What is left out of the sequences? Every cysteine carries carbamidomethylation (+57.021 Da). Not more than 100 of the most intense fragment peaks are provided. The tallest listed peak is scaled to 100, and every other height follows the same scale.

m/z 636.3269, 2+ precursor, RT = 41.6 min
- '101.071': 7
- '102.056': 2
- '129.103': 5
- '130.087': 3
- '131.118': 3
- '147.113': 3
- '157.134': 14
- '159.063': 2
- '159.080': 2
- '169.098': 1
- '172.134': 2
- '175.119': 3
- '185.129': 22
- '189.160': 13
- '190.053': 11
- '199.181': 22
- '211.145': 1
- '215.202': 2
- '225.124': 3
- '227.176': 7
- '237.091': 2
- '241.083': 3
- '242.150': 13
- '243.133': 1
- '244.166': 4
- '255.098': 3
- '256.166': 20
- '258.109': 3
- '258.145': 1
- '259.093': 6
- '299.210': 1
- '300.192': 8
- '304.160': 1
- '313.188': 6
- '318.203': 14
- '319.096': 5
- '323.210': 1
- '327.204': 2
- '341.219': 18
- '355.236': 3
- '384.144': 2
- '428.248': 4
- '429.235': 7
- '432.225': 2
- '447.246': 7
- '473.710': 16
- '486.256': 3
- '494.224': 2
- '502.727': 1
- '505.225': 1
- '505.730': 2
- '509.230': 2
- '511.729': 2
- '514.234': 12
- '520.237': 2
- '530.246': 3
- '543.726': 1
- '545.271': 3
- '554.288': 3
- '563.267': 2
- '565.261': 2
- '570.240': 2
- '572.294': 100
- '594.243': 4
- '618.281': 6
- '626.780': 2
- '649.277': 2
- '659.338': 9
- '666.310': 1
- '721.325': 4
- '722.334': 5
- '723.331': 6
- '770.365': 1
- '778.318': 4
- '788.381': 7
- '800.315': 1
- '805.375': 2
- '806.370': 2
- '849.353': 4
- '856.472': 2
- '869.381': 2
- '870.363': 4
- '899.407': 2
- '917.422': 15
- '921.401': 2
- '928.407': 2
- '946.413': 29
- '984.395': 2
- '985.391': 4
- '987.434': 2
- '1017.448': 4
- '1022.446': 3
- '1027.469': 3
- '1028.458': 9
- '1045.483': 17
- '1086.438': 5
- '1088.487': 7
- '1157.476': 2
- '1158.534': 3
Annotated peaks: y1 +K = 147.113, y2 +P = 244.166, y3 +P = 341.219, y4 +S = 428.248, y7 +SGS = 659.338, y8 +E = 788.381, y9 +E = 917.422, y10 +Q = 1045.483, b2 +II = 227.176, b3 +Q = 355.236, y1-H2O = 129.103, y1-NH3 = 130.087, y3-H2O = 323.210, y8-H2O = 770.365, y9-H2O = 899.407, y10-H2O = 1027.469, y10-NH3 = 1028.458, y10-H2O++ = 514.234, a2 = 199.181, int. EE-H2O = 241.083, int. IQ = 242.150, int. QE = 258.109, int. EE = 259.093, imm(Q) = 101.071, imm(E) = 102.056
Proposed sequence: IIQEESGSSPPK 0.99
Modifications: none; Formula: C54H90N14O21; Precursor error: -1.0 ppm; Matched intensity: 30%; Backbone bonds with an ion: 8 of 11; Order not fixed by the main ion series: S6-S8

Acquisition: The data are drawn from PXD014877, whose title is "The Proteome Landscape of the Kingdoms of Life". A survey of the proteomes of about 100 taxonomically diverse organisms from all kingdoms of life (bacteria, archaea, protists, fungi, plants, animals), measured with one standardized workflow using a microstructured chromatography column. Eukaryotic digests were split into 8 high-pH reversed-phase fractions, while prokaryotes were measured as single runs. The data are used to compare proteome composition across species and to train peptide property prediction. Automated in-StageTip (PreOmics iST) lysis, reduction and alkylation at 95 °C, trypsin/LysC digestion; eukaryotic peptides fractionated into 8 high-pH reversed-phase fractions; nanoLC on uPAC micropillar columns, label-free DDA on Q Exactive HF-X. Experimental condition: organism: Gallus gallus; fraction: high-pH fraction 7. The sample was digested using trypsin. Method used for fragmentation: HCD.